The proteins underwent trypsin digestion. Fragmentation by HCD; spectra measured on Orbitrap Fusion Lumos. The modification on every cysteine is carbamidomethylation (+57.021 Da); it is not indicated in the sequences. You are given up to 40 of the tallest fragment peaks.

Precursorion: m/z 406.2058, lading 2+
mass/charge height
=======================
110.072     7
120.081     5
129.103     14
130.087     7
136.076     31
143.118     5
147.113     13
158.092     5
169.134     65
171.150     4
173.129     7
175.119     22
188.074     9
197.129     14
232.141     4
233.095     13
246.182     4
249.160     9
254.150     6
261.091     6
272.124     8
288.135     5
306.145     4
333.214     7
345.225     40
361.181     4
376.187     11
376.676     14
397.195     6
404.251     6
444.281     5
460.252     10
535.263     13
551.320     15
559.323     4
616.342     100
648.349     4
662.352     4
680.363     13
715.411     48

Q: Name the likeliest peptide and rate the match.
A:
* MEFASVK (prob. 99%)

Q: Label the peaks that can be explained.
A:
Imm-F 120.081
y(1)-H2O 129.103
y(1)-NH3 130.087
y(1) 147.113
a(2) 233.095
y(2) 246.182
b(2) 261.091
y(3) 333.214
y(4) 404.251
y(5) 551.320
y(6)-H2O 662.352
y(6) 680.363

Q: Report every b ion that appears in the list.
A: b2.